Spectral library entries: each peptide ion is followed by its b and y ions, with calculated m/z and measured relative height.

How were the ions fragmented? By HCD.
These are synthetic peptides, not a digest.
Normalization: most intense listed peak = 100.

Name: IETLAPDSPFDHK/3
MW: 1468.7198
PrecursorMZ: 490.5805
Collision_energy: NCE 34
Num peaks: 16
147.113 37 y1+
243.134 67 b2+
284.172 70 y2+
322.164 24 y5++
344.182 44 b3+
365.680 16 y6++
399.199 12 y3+
471.719 100 y8++
507.238 33 y9++
546.267 21 y4+
643.320 58 y5+
730.352 54 y6+
845.379 27 y7+
942.432 97 y8+
1013.469 29 y9+
1126.553 5 y10+

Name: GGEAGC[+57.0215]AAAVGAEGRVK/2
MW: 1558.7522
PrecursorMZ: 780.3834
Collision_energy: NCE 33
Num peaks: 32
115.050 7 b2+
147.113 2 y1+
244.093 23 b3+
246.181 2 y2+
315.130 14 b4+
372.151 8 b5+
402.282 2 y3+
408.240 1 y8++
459.304 23 y4+
479.277 1 y10++
514.796 1 y11++
532.182 5 b6+
588.346 12 y5+
594.811 5 y12++
603.219 7 b7+
623.322 8 y13++
658.841 11 y14++
659.383 11 y6+
674.256 9 b8+
716.405 100 y7+
723.362 3 y15++
745.293 8 b9+
751.873 1 y16++
815.473 59 y8+
844.362 3 b10+
886.510 73 y9+
957.548 71 y10+
1028.585 54 y11+
1188.615 21 y12+
1245.637 36 y13+
1314.586 2 b15+
1316.674 5 y14+

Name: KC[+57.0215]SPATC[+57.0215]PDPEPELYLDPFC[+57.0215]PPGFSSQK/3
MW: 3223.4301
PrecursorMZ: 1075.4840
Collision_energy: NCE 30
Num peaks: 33
147.113 2 y1+
289.133 2 b2+
362.203 5 y3+
375.693 2 y7++
376.165 3 b3+
424.219 4 y8++
449.235 11 y4+
504.234 5 y9++
544.255 3 b5+
596.304 3 y5+
622.258 1 b11++
626.295 8 y11++
645.302 7 b6+
653.325 7 y6+
670.784 1 b12++
735.305 4 b13++
750.378 19 y7+
791.847 4 b14++
805.333 10 b7+
847.431 100 y8+
873.379 3 b15++
902.386 1 b8+
1007.461 16 y9+
1017.413 25 b9+
1154.530 4 y10+
1243.508 19 b11+
1251.583 34 y11+
1366.610 9 y12+
1479.694 3 y13+
1582.688 1 b14+
1642.757 3 y14+
1745.751 2 b15+
1973.862 1 b17+

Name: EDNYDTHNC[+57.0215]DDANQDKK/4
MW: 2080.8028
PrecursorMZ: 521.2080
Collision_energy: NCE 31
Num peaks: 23
138.108 21 y2++
147.113 82 y1+
245.077 21 b2+
275.208 82 y2+
316.672 24 y5++
352.190 60 y6++
390.235 28 y3+
409.704 40 y7++
448.858 48 y11+++
467.217 29 y8++
482.541 100 y12+++
518.293 20 y4+
520.883 60 y13+++
575.237 68 y14+++
604.254 37 y10++
632.336 65 y5+
672.784 63 y11++
703.373 47 y6+
723.307 56 y12++
780.821 56 y13++
818.400 15 y7+
862.352 20 y14++
933.427 22 y8+

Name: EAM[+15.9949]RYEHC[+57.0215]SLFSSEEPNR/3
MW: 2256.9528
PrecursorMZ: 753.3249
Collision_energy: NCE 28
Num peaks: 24
175.119 3 y1+
386.215 28 y3+
467.198 20 b7++
515.257 16 y4+
547.213 37 b8++
590.729 51 b9++
644.300 13 y5+
647.271 70 b10++
663.293 3 y11++
720.805 34 b11++
731.332 38 y6+
731.823 8 y12++
764.321 15 b12++
796.329 13 b6+
796.344 13 y13++
818.364 100 y7+
872.359 7 b14++
933.388 18 b7+
936.880 19 b15++
955.926 4 y15++
965.432 84 y8+
1078.516 24 y9+
1165.548 26 y10+
1325.579 13 y11+

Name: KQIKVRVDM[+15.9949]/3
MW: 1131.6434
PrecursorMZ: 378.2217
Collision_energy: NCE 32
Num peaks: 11
166.053 100 y1+
257.161 28 b2+
281.080 27 y2+
370.245 37 b3+
377.258 21 b6++
382.210 13 y6++
484.306 37 b8++
498.340 6 b4+
536.250 55 y4+
635.318 77 y5+
763.413 53 y6+

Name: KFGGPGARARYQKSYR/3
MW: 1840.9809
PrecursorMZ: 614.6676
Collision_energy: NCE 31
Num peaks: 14
175.119 3 y1+
276.171 1 b2+
499.786 1 b10++
536.288 1 y8++
553.309 1 y4+
614.339 13 y9++
615.325 100 b7+
681.368 1 y5+
726.895 1 y12++
755.405 1 y13++
783.916 5 y14++
834.442 2 b15++
844.431 1 y6+
857.450 4 y15++

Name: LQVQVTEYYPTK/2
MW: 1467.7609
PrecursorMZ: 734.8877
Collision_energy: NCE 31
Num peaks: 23
147.113 4 y1+
242.150 100 b2+
248.160 5 y2+
341.218 18 b3+
345.213 63 y3+
451.219 1 y7++
469.277 5 b4+
508.277 21 y4+
564.782 1 y9++
568.345 2 b5+
614.316 1 y10++
671.340 10 y5+
678.346 1 y11++
798.436 1 b7+
800.383 6 y6+
901.430 25 y7+
961.499 1 b8+
1000.499 18 y8+
1124.562 1 b9+
1128.557 15 y9+
1227.626 24 y10+
1322.663 1 b11+
1355.684 1 y11+